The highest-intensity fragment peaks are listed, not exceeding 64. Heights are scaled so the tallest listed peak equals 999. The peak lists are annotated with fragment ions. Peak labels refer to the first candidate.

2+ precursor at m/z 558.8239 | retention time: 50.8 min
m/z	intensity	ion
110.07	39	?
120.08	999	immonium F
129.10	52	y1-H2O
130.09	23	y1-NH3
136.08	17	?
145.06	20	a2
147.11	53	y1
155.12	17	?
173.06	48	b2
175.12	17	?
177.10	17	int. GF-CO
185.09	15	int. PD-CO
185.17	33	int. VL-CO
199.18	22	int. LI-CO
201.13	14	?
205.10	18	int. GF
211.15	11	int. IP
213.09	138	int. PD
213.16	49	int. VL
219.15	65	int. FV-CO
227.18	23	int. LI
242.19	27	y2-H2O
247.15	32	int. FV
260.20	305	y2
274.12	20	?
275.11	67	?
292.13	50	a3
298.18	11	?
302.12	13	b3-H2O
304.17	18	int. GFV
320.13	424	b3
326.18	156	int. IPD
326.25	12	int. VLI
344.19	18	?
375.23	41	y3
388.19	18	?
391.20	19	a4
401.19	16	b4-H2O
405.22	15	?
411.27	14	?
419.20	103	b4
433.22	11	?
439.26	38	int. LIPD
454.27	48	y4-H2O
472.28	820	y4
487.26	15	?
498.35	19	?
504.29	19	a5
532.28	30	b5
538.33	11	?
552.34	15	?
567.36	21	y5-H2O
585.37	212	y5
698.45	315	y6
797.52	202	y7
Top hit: DGFVLIPDLK - confident
PTMs: none; Monoisotopic mass: 1115.6227 Da; Precursor mass error: +9.5 ppm; Explained intensity: 93%; Observed mass: 1115.633 Da; Order not shown by the fragments: D1-G2

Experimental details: The analysed material came from Homo sapiens. MS2 fragmentation method: HCD.